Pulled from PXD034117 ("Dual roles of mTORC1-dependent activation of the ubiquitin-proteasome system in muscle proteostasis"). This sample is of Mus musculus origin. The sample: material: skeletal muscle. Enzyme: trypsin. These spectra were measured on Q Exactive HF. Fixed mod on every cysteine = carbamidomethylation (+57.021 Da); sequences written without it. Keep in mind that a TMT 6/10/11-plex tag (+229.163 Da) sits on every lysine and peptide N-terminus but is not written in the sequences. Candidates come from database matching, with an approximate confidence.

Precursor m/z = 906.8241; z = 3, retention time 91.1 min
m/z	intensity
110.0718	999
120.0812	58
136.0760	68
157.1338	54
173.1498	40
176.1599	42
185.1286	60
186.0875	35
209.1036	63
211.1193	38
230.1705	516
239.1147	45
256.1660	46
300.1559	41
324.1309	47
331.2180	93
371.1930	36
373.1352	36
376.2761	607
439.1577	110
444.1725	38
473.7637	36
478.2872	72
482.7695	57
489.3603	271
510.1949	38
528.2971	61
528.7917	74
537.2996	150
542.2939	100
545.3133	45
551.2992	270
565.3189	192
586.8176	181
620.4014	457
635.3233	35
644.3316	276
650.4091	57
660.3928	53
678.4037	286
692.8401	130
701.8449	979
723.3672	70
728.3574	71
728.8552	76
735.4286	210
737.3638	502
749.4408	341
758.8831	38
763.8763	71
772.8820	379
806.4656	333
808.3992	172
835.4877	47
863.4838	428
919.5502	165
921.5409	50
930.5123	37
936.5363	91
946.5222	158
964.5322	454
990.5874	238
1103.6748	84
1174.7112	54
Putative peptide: TFSLANTHADDAAAIAIADMLK - 0.99
Mods: only the fixed ones
Molecular formula: C114[13C]8H198N28[15N]2O37S
Calculated monoisotopic mass: 2717.4464 Da
Precursor error: +1.5 ppm
Cleavages seen: 21 of 21
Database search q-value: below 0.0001
Taxon: Mus musculus
Observed mass: 2717.450 Da
Stretches of unproven order: none
Annotation:
m/z 110.0718: imm H
m/z 120.0812: imm F
m/z 157.1338: LA-CO internal
m/z 185.1286: LA internal
m/z 186.0875: AN internal
m/z 209.1036: HA internal
m/z 211.1193: TH-CO internal
m/z 230.1705: tag ion
m/z 239.1147: TH internal
m/z 256.1660: AAI internal
m/z 300.1559: IAD internal
m/z 324.1309: HAD internal
m/z 331.2180: b1
m/z 371.1930: AIAD internal
m/z 373.1352: ADDA internal
m/z 376.2761: y1
m/z 439.1577: HADD internal
m/z 478.2872: b2
m/z 489.3603: y2
m/z 542.2939: b8-H2O²⁺
m/z 551.2992: b8²⁺
m/z 565.3189: b3
m/z 586.8176: b9²⁺
m/z 620.4014: y3
m/z 635.3233: b10-H2O²⁺
m/z 644.3316: b10²⁺
m/z 650.4091: a4
m/z 660.3928: b4-H2O
m/z 678.4037: b4
m/z 692.8401: b11-H2O²⁺
m/z 701.8449: b11²⁺
m/z 728.3574: b12-H2O²⁺
m/z 728.8552: b12-NH3²⁺
m/z 735.4286: y4
m/z 737.3638: b12²⁺
m/z 749.4408: b5
m/z 763.8763: b13-H2O²⁺
m/z 772.8820: b13²⁺
m/z 806.4656: y5
m/z 808.3992: b14²⁺
m/z 835.4877: a6
m/z 863.4838: b6
m/z 919.5502: y6
m/z 936.5363: a7
m/z 946.5222: b7-H2O
m/z 964.5322: b7
m/z 990.5874: y7
m/z 1103.6748: y8
m/z 1174.7112: y9